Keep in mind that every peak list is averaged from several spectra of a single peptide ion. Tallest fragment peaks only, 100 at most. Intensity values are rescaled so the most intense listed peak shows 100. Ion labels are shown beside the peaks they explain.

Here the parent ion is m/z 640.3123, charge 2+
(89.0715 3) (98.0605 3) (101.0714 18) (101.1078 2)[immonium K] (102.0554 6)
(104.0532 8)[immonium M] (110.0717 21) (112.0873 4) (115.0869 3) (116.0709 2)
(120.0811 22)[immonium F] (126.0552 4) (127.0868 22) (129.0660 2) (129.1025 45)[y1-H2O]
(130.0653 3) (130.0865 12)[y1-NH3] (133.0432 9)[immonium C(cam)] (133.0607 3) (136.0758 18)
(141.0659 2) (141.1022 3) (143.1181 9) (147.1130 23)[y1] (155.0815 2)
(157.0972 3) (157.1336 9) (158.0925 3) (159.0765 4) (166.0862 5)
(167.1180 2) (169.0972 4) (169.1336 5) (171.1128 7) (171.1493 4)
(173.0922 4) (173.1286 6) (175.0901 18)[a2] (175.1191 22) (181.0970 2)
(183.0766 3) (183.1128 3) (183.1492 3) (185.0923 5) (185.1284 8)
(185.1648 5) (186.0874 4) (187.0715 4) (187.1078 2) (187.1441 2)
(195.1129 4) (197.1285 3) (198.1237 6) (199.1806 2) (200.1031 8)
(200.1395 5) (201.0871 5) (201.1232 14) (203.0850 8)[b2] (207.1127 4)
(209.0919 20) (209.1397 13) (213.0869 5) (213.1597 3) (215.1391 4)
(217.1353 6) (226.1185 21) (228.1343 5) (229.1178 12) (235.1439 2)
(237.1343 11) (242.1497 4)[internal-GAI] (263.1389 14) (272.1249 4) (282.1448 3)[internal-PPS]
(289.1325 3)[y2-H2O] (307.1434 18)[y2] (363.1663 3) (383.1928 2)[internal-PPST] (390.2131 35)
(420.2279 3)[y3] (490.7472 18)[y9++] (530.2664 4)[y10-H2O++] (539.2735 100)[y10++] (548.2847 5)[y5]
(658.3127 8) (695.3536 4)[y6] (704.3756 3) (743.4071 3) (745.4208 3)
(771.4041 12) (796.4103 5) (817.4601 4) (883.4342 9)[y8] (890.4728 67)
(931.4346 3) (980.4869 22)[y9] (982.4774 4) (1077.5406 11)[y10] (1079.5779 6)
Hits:
  AMPPSTFGAIC(+57.02)K (confidence 0.99)
Chemical formula: C56H90N14O16S2
Theoretical neutral mass: 1278.6101 Da
Explained intensity: 38%
Cleavages seen: 8 of 11
Source protein: Glucose-6-phosphate 1-dehydrogenase (zwf, P0AC53)
Protein positions: 118-129
Species: Escherichia coli

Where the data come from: Origin (species): Escherichia coli. The spectra were recorded with HCD fragmentation.